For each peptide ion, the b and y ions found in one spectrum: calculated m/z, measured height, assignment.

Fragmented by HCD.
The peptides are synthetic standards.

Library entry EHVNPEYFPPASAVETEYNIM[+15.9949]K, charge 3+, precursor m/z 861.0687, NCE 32
147.113	0.21 = y1;
267.109	0.19 = b2;
294.148	0.28 = y2;
366.177	0.17 = b3;
407.232	0.10 = y3;
435.193	0.13 = b7²⁺;
480.220	0.23 = b4;
508.727	0.07 = b8²⁺;
521.275	0.19 = y4;
557.254	0.14 = b9²⁺;
577.273	0.08 = b5;
706.315	0.20 = b6;
783.379	0.43 = y14²⁺;
869.379	0.36 = b7;
914.429	0.21 = y7;
1016.447	1.00 = b8;
1043.471	0.24 = y8;
1113.500	0.12 = b9;
1142.540	0.17 = y9;
1468.699	0.09 = y13

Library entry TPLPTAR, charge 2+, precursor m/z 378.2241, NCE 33
175.119	0.16 = y1;
199.108	0.20 = b2;
222.632	0.10 = y4²⁺;
246.156	0.02 = y2;
312.192	0.02 = b3;
327.700	0.02 = y6²⁺;
347.204	0.05 = y3;
444.257	1.00 = y4;
557.341	0.23 = y5;
654.393	0.09 = y6

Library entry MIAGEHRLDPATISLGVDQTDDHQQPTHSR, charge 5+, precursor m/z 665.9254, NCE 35
175.119	0.25 = y1;
200.109	0.02 = y3²⁺;
245.132	0.24 = b2;
262.151	0.19 = y2;
316.169	0.06 = b3;
399.210	0.12 = y3;
495.747	0.21 = y8²⁺;
498.257	0.05 = b14³⁺;
500.258	0.08 = y4;
512.256	0.26 = b9²⁺;
553.260	0.15 = y9²⁺;
560.782	0.09 = b10²⁺;
596.301	0.36 = b11²⁺;
597.310	1.00 = y5;
610.774	0.11 = y10²⁺;
646.824	0.55 = b12²⁺;
661.298	0.38 = y11²⁺;
703.366	0.15 = b13²⁺;
725.369	0.36 = y6;
746.882	0.29 = b14²⁺;
779.378	0.20 = b22³⁺;
782.840	0.49 = y13²⁺;
795.393	0.07 = b7;
831.935	0.18 = b16²⁺;
853.427	0.20 = y7;
860.885	0.31 = y15²⁺;
908.477	0.05 = b8;
917.427	0.05 = y16²⁺;
960.943	0.08 = y17²⁺;
990.486	0.15 = y8;
1023.504	0.26 = b9;
1105.513	0.07 = y9;
1292.642	0.05 = b12;
1321.588	0.04 = y11

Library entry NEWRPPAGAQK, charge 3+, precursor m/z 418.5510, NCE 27
147.113	0.09 = y1;
173.608	0.01 = y3²⁺;
202.119	0.01 = y4²⁺;
244.093	0.09 = b2;
275.171	0.03 = y2;
286.164	0.03 = y6²⁺;
293.640	0.01 = b4²⁺;
334.690	0.09 = y7²⁺;
342.167	0.01 = b5²⁺;
346.208	0.03 = y3;
403.230	0.33 = y4;
412.741	0.53 = y8²⁺;
430.172	0.01 = b3;
474.267	0.16 = y5;
505.780	1.00 = y9²⁺;
570.301	0.19 = y10²⁺;
571.320	0.14 = y6;
586.273	0.02 = b4;
668.373	0.13 = y7;
824.474	0.01 = y8

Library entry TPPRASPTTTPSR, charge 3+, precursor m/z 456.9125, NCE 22
175.119	0.01 = y1;
180.106	0.04 = y3²⁺;
199.108	0.15 = b2;
230.629	0.03 = y4²⁺;
262.151	0.01 = y2;
262.153	0.01 = b5²⁺;
281.153	0.01 = y5²⁺;
305.669	0.04 = b6²⁺;
354.195	0.05 = b7²⁺;
359.204	0.24 = y3;
380.203	0.08 = y7²⁺;
404.719	0.14 = b8²⁺;
423.719	0.01 = y8²⁺;
455.243	0.04 = b9²⁺;
460.251	0.12 = y4;
505.767	0.03 = b10²⁺;
561.299	0.18 = y5;
585.815	1.00 = y11²⁺;
610.331	0.08 = b6;
634.341	0.11 = y12²⁺;
662.347	0.04 = y6;
759.400	0.03 = y7;
808.431	0.03 = b8;
909.479	0.01 = b9;
1010.527	0.01 = b10